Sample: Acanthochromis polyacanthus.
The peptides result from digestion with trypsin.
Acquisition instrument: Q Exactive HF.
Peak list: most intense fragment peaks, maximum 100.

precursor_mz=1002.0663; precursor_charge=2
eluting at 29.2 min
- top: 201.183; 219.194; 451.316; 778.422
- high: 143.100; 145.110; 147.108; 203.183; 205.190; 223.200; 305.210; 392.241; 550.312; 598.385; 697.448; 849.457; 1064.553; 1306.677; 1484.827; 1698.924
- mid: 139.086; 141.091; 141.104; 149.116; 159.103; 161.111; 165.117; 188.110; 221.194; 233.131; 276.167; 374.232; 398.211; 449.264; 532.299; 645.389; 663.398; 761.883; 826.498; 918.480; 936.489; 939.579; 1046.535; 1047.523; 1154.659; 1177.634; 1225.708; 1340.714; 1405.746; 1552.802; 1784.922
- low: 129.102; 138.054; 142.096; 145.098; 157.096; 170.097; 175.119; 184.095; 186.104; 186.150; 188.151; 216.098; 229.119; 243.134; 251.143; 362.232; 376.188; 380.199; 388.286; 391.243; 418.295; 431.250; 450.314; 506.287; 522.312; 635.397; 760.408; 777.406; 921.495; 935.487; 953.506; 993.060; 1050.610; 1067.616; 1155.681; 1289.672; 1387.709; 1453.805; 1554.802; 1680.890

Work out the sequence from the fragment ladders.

Precursor (2+) at m/z 1002.0663: neutral mass 2002.118 Da.

y ions in order from the C-terminus, measured from water plus a proton (19.018):
y1 451.316: +432.298 = K(+304.21)
y2 598.385: +147.069 = F
y3 697.448: +99.063 = V
y4 826.498: +129.050 = E
y5 939.579: +113.081 = L/I
y7 1154.659: +215.080 = a gap, perhaps N + T, or Q + S
y8 1225.708: +71.049 = A
y10 1453.805: +228.097 = a gap, perhaps D + L/I, or E + V, or M + P, or N + N
From the final y ion to the whole peptide (MH+): 549.32 = a gap, not read here

The b ladder begins at 1.007 (a proton) and is read from the N-terminus:
b1 392.241: +391.234 = S with the terminal +304.21
b2 449.264: +57.023 = G
b3 550.312: +101.048 = T
b4 663.398: +113.086 = L/I
b5 778.422: +115.024 = D
b6 849.457: +71.035 = A
b7 936.489: +87.032 = S
b8 1064.553: +128.064 = Q
b9 1177.634: +113.081 = L/I
b10 1306.677: +129.043 = E
b11 1405.746: +99.069 = V
b12 1552.802: +147.056 = F
Last b ion to whole peptide (MH+, less water): 432.31 = K(+304.21)

The spectrum is assigned to [+304.2054]-SGTLDASQLEVFK[+304.2054], calculated mass 2002.120 Da. The masses do not tell L from I, so that choice is not read from the ladders.

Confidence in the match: confident
Matched peaks: 216.098 int(SQ), 229.119 int(LD), 243.134 int(LE), 305.210 intact tag, 376.188 int(EVF), 392.241 b1, 431.250 b2-H2O, 449.264 b2, 451.316 y1, 522.312 a3, 532.299 b3-H2O, 550.312 b3, 598.385 y2, 635.397 a4, 645.389 b4-H2O, 663.398 b4, 697.448 y3, 760.408 b5-H2O, 778.422 b5, 826.498 y4, 849.457 b6, 918.480 b7-H2O, 936.489 b7, 939.579 y5, 993.060 prec-H2O²⁺, 1046.535 b8-H2O, 1047.523 b8-NH3, 1050.610 y6-NH3, 1064.553 b8, 1154.659 y7, 1177.634 b9, 1225.708 y8, 1289.672 b10-NH3, 1306.677 b10, 1340.714 y9, 1405.746 b11, 1453.805 y10, 1552.802 b12